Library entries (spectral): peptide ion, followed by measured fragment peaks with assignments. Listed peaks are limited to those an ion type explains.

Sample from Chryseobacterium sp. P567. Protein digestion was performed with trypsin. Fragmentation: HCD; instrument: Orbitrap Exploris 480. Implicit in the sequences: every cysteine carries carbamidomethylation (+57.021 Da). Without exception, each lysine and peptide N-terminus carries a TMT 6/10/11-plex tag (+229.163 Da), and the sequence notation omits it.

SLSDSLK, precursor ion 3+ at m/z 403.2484
173.128 (909) int(LS-CO)
175.071 (182) int(SD-CO)
185.055 (193) int(SD-H2O)
201.123 (128) int(LS)
203.066 (192) int(SD)
230.170 (1235) tag ion
245.183 (210) y(2)(2+)
289.207 (156) a(1)
317.202 (1167) b(1)
359.249 (201) y(1)-NH3
376.275 (10000) y(1)
412.275 (139) b(2)-H2O
430.286 (1720) b(2)
489.322 (166) a(3)
489.360 (1708) y(2)
499.307 (967) b(3)-H2O
517.318 (1356) b(3)
576.391 (712) y(3)
614.335 (256) b(4)-H2O
632.344 (4773) b(4)
701.366 (1306) b(5)-H2O
719.376 (1639) b(5)
Match confidence: 95%

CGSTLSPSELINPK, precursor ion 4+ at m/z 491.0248
230.170 (6177) tag ion
237.168 (2893) y(2)(2+)
296.124 (1925) int(PSE-H2O)
314.134 (3462) int(PSE)
376.276 (7368) y(1)
399.224 (931) int(TLSP)
427.218 (1581) int(PSEL)
447.223 (978) b(2)
463.286 (2651) y(6)-NH3(2+)
473.328 (10000) y(2)
516.244 (826) b(3)-H2O
534.254 (1479) b(3)
587.371 (2306) y(3)
607.306 (1036) a(4)
617.291 (2258) b(4)-H2O
635.302 (4490) b(4)
700.454 (756) y(4)
748.385 (1786) b(5)
817.406 (600) b(6)-H2O
835.416 (2174) b(6)
Match confidence: 99%

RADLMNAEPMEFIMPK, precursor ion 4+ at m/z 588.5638
120.081 (2566) immonium F
201.105 (248) int(PM-CO)
229.100 (334) int(PM)
230.170 (740) tag ion
237.168 (950) y(2)(2+)
286.671 (100) b(3)(2+)
358.143 (652) int(EPM)
376.276 (2410) y(1)
465.755 (245) b(6)(2+)
473.328 (10000) y(2)
501.274 (434) b(7)(2+)
505.211 (117) int(PMEF)
565.794 (2229) b(8)(2+)
572.333 (173) b(3)
604.368 (757) y(3)
614.321 (1169) b(9)(2+)
679.841 (746) b(10)(2+)
717.450 (160) y(4)
735.852 (112) b(11)-NH3(2+)
744.362 (2432) b(11)(2+)
817.895 (545) b(12)(2+)
930.501 (102) b(6)
1001.539 (137) b(7)
1102.587 (209) a(8)
1130.580 (899) b(8)
1487.722 (169) b(11)
Match confidence: 99%

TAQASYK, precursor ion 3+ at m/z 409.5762
136.075 (5371) immonium Y
159.076 (268) int(AS)
230.170 (2163) tag ion
270.173 (517) y(2)(2+)
303.223 (238) a(1)
331.218 (1956) b(1)
359.249 (135) y(1)-NH3
374.260 (787) a(2)
376.275 (10000) y(1)
384.244 (294) b(2)-H2O
402.255 (6060) b(2)
403.572 (146) precursor-H2O(3+)
502.318 (1284) a(3)
513.284 (254) b(3)-NH3
530.313 (7231) b(3)
539.338 (5928) y(2)
573.355 (710) a(4)
584.324 (639) b(4)-NH3
601.350 (2969) b(4)
608.359 (403) y(3)-H2O
626.370 (2864) y(3)
660.391 (245) a(5)
670.371 (866) b(5)-H2O
671.357 (376) b(5)-NH3
679.397 (558) y(4)-H2O
688.382 (698) b(5)
697.407 (1049) y(4)
Match confidence: 99%

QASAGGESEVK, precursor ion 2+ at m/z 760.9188
230.170 (10000) tag ion
330.234 (2578) a(1)
358.229 (7686) b(1)
376.276 (7223) y(1)
401.271 (625) a(2)
429.266 (3648) b(2)
475.343 (3722) y(2)
488.300 (789) a(3)
498.285 (528) b(3)-H2O
516.298 (3375) b(3)
587.335 (2305) b(4)
604.386 (1122) y(3)
644.357 (1149) b(5)
691.419 (2329) y(4)
701.377 (894) b(6)
751.913 (3479) precursor-H2O(2+)
802.422 (994) a(7)
820.461 (644) y(5)
830.421 (2215) b(7)
877.479 (1151) y(6)
934.504 (3451) y(7)
1005.540 (2957) y(8)
1046.493 (3643) b(9)
1092.570 (4060) y(9)
1145.562 (3014) b(10)
1163.606 (5632) y(10)
Match confidence: 99%